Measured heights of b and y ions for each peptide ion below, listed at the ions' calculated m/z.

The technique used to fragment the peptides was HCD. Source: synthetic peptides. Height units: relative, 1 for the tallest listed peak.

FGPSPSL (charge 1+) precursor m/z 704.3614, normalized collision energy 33
205.097=0.030 b2
219.134=0.070 y2
302.150=0.040 b3
316.187=1.000 y3
389.182=0.090 b4
403.219=0.060 y4
486.235=0.030 b5
500.271=0.160 y5
557.293=0.070 y6
573.267=0.030 b6

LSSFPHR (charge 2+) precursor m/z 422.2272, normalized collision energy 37
175.119=0.800 y1
201.123=0.130 b2
278.653=0.030 y4²⁺
312.178=0.160 y2
409.231=1.000 y3
556.299=0.200 y4
643.331=0.620 y5
730.363=0.780 y6

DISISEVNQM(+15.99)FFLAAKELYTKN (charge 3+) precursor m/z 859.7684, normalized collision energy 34
133.061=0.086 y1
229.118=0.957 b2
261.156=0.443 y2
316.150=1.000 b3
362.203=0.386 y3
429.234=0.071 b4
483.766=0.014 y8²⁺
516.266=0.100 b5
519.285=0.029 y9²⁺
525.267=0.514 y4
575.827=0.014 y10²⁺
638.351=0.114 y5
649.361=0.029 y11²⁺
722.895=0.014 y12²⁺
744.377=0.014 b7
767.393=0.114 y6
796.413=0.043 y13²⁺
860.442=0.171 y14²⁺
895.488=0.114 y7
917.464=0.157 y15²⁺
966.525=0.157 y8
966.998=0.114 y16²⁺
1031.519=0.057 y17²⁺
1037.563=0.200 y9
1075.035=0.186 y18²⁺
1131.577=0.029 y19²⁺
1150.647=0.086 y10
1175.093=0.043 y20²⁺
1231.635=0.014 y21²⁺
1297.715=0.057 y11

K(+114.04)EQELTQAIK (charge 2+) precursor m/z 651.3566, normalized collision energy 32
147.113=0.630 y1
260.197=0.320 y2
331.234=0.270 y3
372.188=0.340 b2
459.293=0.220 y4
500.246=0.170 b3
560.340=0.410 y5
673.424=0.210 y6
742.373=0.150 b5
802.467=0.470 y7
930.525=1.000 y8
971.479=0.160 b7
1042.516=0.340 b8
1059.568=0.570 y9
1155.600=0.140 b9

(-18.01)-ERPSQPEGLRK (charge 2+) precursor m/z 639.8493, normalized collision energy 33
147.113=0.060 y1
268.140=1.000 b2
303.214=0.030 y2
350.211=0.010 y6²⁺
416.298=0.010 y3
432.204=0.010 b8²⁺
452.225=0.070 b4
473.319=0.280 y4
506.283=0.120 y9²⁺
566.797=0.440 b10²⁺
580.284=0.170 b5
602.362=0.020 y5
699.415=0.400 y6
806.379=0.210 b7
827.473=0.030 y7
863.401=0.070 b8
914.505=0.030 y8
976.485=0.080 b9
1011.558=0.510 y9

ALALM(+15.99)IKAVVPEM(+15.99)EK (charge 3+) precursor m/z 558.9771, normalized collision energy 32
147.113=0.040 y1
185.128=0.400 b2
256.166=0.100 b3
276.155=0.030 y2
325.147=0.200 y5²⁺
369.250=0.010 b4
374.681=0.020 y6²⁺
379.236=0.020 b7²⁺
414.754=0.030 b8²⁺
423.191=0.100 y3
516.285=0.050 b5
523.781=0.050 y9²⁺
552.233=0.050 y4
629.369=0.050 b6
649.286=1.000 y5
653.841=0.140 y11²⁺
700.388=0.010 b13²⁺
710.383=0.130 y12²⁺
745.901=0.610 y13²⁺
748.355=0.190 y6
757.464=0.040 b7
802.444=0.070 y14²⁺
828.501=0.210 b8
847.423=0.120 y7
918.460=0.250 y8
927.570=0.170 b9
1026.638=0.010 b10
1046.555=0.130 y9
1159.639=0.050 y10

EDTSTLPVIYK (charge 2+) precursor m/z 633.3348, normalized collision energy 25
147.113=0.060 y1
245.077=0.180 b2
310.176=0.220 y2
346.124=0.070 b3
423.260=0.110 y3
433.157=0.010 b4
511.300=0.020 y9²⁺
522.329=0.030 y4
534.204=0.020 b5
619.381=1.000 y5
647.288=0.020 b6
732.465=0.420 y6
833.513=0.460 y7
920.545=0.340 y8
1021.593=0.260 y9
1136.620=0.030 y10

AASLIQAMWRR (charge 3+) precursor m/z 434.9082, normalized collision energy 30
143.081=0.140 b2
175.119=0.210 y1
230.114=0.040 b3
360.192=0.050 y5²⁺
424.221=0.130 y6²⁺
480.763=0.390 y7²⁺
537.305=0.220 y8²⁺
580.821=1.000 y9²⁺
616.340=0.260 y10²⁺
719.377=0.010 y5
847.436=0.020 y6

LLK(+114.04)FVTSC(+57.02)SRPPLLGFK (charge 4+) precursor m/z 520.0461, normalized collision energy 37
147.113=0.690 y1
227.175=0.280 b2
294.181=0.380 y2
351.203=0.510 y3
386.242=0.040 y7²⁺
408.753=0.030 b6²⁺
464.287=0.290 y4
469.313=0.330 b3
507.808=0.270 y9²⁺
532.284=0.030 b8²⁺
577.371=0.030 y5
587.824=0.440 y10²⁺
616.382=0.240 b4
631.340=0.870 y11²⁺
674.424=0.050 y6
681.864=1.000 y12²⁺
715.450=0.120 b5
731.398=0.330 y13²⁺
771.476=0.350 y7
804.932=0.230 y14²⁺
1014.609=0.100 y9
1174.640=0.070 y10
1261.672=0.050 y11
1362.720=0.040 y12

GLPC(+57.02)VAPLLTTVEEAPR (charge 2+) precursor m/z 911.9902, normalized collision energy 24
272.172=0.020 y2
343.209=0.010 y3
428.196=0.120 b4
527.265=0.080 b5
598.302=0.160 b6
601.294=0.020 y5
648.862=0.010 y12²⁺
801.410=0.020 y7
808.439=0.010 b8
826.937=1.000 y15²⁺
902.458=0.060 y8
921.523=0.020 b9
1015.542=0.030 y9
1128.626=0.010 y10
1225.679=0.420 y11
1296.716=0.200 y12
1395.784=0.040 y13
1555.815=0.010 y14

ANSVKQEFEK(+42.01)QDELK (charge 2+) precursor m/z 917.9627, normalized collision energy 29
147.113=0.360 y1
186.087=0.430 b2
260.197=0.550 y2
273.119=1.000 b3
372.188=0.210 b4
389.239=0.260 y3
500.283=0.120 b5
504.266=0.410 y4
628.341=0.370 b6
632.325=0.330 y5
723.847=0.060 b12²⁺
732.372=0.590 y11²⁺
757.384=0.300 b7
781.907=0.170 y12²⁺
788.368=0.040 b13²⁺
802.430=0.530 y6
825.423=0.250 y13²⁺
882.444=0.170 y14²⁺
904.452=0.180 b8
931.473=0.420 y7
1033.495=0.190 b9
1078.542=0.590 y8
1203.600=0.150 b10
1207.584=0.610 y9
1331.659=0.040 b11
1335.643=0.760 y10
1446.686=0.130 b12
1463.738=0.470 y11
1562.806=0.040 y12
1575.729=0.040 b13

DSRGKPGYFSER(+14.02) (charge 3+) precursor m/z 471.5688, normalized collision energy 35
189.135=0.420 y1
203.066=0.020 b2
276.642=0.020 y4²⁺
318.177=0.140 y2
321.172=0.060 b6²⁺
349.683=0.040 b7²⁺
359.167=0.100 b3
405.209=0.800 y3
416.189=0.060 b4
431.214=0.090 b8²⁺
435.211=0.160 y7²⁺
499.259=0.020 y8²⁺
527.769=0.020 y9²⁺
544.284=0.530 b5
552.278=1.000 y4
641.337=0.010 b6
649.336=0.020 y11²⁺
698.358=0.120 b7
715.341=0.390 y5
772.362=0.670 y6
861.421=0.020 b8
869.415=0.180 y7

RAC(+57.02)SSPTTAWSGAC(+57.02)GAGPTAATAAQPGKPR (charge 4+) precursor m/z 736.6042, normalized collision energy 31
175.119=0.040 y1
272.172=0.260 y2
277.674=0.050 y5²⁺
380.674=0.020 b7²⁺
400.267=0.020 y3
457.288=0.040 y4
463.264=0.030 y9²⁺
466.716=0.050 b9²⁺
498.783=0.030 y10²⁺
537.607=0.060 y17³⁺
554.341=0.760 y5
559.756=0.150 b10²⁺
562.240=0.250 b5
603.272=0.090 b11²⁺
633.352=0.250 y13²⁺
661.862=0.510 y14²⁺
682.399=0.170 y6
697.381=0.160 y15²⁺
725.892=0.520 y16²⁺
753.437=0.240 y7
760.341=0.110 b7
805.907=0.400 y17²⁺
824.474=0.170 y8
841.426=0.110 y18²⁺
861.388=0.190 b8
869.936=0.460 y19²⁺
888.383=0.070 b18²⁺
913.452=0.470 y20²⁺
925.521=0.310 y9
932.425=1.000 b9
996.559=0.320 y10
1006.492=0.130 y21²⁺
1060.468=0.020 b22²⁺
1067.596=0.120 y11
1118.505=0.170 b10
1168.643=0.050 y12
1205.537=0.070 b11
1262.558=0.040 b12
1265.696=0.170 y13
1272.571=0.040 b27²⁺
1322.718=0.180 y14
1333.595=0.060 b13